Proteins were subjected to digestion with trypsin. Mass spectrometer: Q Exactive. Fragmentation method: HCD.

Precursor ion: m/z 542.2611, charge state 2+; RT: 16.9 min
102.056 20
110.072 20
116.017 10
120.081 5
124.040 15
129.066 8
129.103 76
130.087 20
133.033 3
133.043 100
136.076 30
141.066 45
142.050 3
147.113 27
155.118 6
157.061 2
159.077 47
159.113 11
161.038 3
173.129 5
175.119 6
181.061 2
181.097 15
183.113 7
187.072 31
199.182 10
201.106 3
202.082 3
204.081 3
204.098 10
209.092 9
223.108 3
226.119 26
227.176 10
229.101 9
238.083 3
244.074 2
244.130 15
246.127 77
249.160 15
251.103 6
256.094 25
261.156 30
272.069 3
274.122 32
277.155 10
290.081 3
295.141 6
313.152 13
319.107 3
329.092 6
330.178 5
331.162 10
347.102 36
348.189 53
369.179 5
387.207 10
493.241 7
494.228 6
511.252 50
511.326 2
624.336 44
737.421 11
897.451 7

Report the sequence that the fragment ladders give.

Precursor (2+) at m/z 542.2611: neutral mass 1082.508 Da.

Beginning at water plus a proton (19.018), read the y ions from the C-terminus:
y1 147.113: +128.095 = K
y2 261.156: +114.043 = N
y3 348.189: +87.033 = S
y4 511.252: +163.063 = Y
y5 624.336: +113.084 = L/I
y6 737.421: +113.085 = L/I
y7 897.451: +160.030 = C(+57.02)
Subtracting the last y ion from MH+: 186.06 = tentatively W, or A + D, or E + G, order unknown

Beginning at a proton (1.007), read the b ions from the N-terminus:
b? 187.072: +186.065 = tentatively W, or A + D, or E + G, order unknown
b? 347.102: +160.030 = C(+57.02)

Together the steps give (186.065 Da)C(cam)LLYSNK, with each open stretch written as its mass. I and L are not distinguished.

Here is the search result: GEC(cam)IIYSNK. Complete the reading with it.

186.065: GE, 186.064 by calculation
Its calculated mass is 1082.507 Da, and the precursor gives 1082.508.

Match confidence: 0.99
Fragment ions: imm(C(cam)) at 133.043 | y1-H2O at 129.103 | y3 at 348.189 | y4 at 511.252 | a2 at 159.077 | y5 at 624.336 | b3 at 347.102 | b2 at 187.072 | y2 at 261.156 | imm(Y) at 136.076 | y1 at 147.113 | y1-NH3 at 130.087 | imm(E) at 102.056 | y2-NH3 at 244.130 | y6 at 737.421 | int C(cam)II at 387.207 | y3-NH3 at 331.162 | y7 at 897.451 | y4-H2O at 493.241 | b3-H2O at 329.092 | y4-NH3 at 494.228 | y3-H2O at 330.178 | a3 at 319.107